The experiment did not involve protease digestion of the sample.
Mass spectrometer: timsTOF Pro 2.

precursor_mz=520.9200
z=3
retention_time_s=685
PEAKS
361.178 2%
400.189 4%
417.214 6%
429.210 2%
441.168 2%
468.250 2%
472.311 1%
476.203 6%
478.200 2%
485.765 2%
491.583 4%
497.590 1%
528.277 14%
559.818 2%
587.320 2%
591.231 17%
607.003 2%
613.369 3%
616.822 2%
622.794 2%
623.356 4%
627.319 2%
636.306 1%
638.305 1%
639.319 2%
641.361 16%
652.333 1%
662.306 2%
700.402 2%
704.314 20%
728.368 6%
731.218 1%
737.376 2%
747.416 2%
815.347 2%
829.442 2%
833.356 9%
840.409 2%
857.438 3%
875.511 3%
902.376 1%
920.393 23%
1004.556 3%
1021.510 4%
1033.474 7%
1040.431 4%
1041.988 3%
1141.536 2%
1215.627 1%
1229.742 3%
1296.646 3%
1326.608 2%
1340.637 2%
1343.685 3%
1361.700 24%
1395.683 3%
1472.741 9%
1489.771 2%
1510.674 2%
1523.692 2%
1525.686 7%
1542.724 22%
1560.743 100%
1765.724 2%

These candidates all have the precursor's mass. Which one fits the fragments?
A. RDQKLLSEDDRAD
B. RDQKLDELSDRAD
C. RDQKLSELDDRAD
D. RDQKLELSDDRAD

C, peptide RDQKLSELDDRAD. In terms of matched b and y ions, the counts are 9 for A, 7 for B, 12 for C and 9 for D.

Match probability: 99%
Identified fragments: 361.178 y3; 400.189 b3; 476.203 y4; 485.765 b8++; 528.277 b4; 591.231 y5; 613.369 a5; 623.356 b5-H2O; 636.306 y11-H2O++; 641.361 b5; 704.314 y6; 815.347 y7-H2O; 829.442 a7; 833.356 y7; 840.409 b7-NH3; 857.438 b7; 902.376 y8-H2O; 920.393 y8; 1033.474 y9; 1560.743 p